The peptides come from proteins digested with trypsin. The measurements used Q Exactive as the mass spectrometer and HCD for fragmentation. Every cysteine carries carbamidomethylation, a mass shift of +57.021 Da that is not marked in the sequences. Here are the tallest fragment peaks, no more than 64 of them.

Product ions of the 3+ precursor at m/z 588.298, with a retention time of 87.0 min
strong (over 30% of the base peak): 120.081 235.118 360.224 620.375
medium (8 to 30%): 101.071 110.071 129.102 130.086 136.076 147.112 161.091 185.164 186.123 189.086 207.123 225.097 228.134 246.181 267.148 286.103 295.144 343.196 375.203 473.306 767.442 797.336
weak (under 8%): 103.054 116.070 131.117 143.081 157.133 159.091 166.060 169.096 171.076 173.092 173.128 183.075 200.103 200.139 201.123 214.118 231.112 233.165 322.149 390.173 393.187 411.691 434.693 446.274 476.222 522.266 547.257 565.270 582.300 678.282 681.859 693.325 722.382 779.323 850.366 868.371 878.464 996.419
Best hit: TSDPHSATAQFFINVK
Confidence: 0.99
Modified residues: none | Calculated mass: 1761.8686 Da | Share of listed intensity explained: 81% | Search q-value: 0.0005 | Residues the ladder does not order: T1-S2, D3-P4, H5-T8
Annotated peaks:
mz,ion
147.112,y1
246.181,y2
360.224,y3
473.306,y4
620.375,y5
767.442,y6
681.859,y12++
189.086,b2
797.336,b8
868.371,b9
434.693,b9++
129.102,y1-H2O
130.086,y1-NH3
343.196,y3-NH3
171.076,b2-H2O
286.103,b3-H2O
678.282,b7-H2O
779.323,b8-H2O
390.173,b8-H2O++
850.366,b9-H2O
693.325,b13-H2O++
161.091,a2
173.092,internal AT
186.123,internal NV-CO
200.103,internal AQ
200.139,internal IN-CO
207.123,internal PH-CO
214.118,internal NV
225.097,internal HS
228.134,internal IN
235.118,internal PH
267.148,internal FF-CO
295.144,internal FF
322.149,internal PHS
375.203,internal FIN
393.187,internal PHSA
522.266,internal FFIN
565.270,internal PHSATA
101.071,imm(Q)
110.071,imm(H)
120.081,imm(F)